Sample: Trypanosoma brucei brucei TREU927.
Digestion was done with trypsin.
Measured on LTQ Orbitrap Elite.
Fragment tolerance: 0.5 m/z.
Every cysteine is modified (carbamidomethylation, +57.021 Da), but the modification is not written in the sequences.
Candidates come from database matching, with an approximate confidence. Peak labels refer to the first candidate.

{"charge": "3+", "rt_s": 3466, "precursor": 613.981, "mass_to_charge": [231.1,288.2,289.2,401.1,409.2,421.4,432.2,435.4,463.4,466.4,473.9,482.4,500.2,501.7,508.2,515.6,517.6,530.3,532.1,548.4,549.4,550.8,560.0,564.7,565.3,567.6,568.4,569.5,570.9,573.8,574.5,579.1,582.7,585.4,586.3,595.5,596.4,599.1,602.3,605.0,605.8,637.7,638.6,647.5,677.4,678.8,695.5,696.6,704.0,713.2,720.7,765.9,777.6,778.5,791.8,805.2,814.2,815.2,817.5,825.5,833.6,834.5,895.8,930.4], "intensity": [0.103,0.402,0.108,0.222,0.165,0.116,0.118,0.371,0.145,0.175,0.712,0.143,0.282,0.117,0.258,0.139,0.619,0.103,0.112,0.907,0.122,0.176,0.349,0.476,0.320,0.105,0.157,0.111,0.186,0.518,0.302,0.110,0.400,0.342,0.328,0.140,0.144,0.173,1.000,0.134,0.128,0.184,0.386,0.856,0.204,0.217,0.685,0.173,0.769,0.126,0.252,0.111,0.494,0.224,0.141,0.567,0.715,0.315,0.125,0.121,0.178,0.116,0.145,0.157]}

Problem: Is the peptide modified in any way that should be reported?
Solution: Modifications to report: none.

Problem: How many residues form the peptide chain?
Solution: The peptide is 15 residues long.

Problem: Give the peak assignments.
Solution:
288.2 y2
548.4 y4
677.4 y5
463.4 y7^2+
814.2 y13^2+
532.1 b9^2+
582.7 b10^2+
720.7 b12^2+
833.6 b14^2+
530.3 y4-H2O
401.1 y3 or b7^2+
549.4 y4 isotope

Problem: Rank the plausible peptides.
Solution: NVVRDTDDFTEFLLR
Certainty: confident, 99%

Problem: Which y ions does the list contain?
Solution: y2, y4, y5, y7 and y13.

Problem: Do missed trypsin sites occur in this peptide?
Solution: Number missed: 1, directly after R4.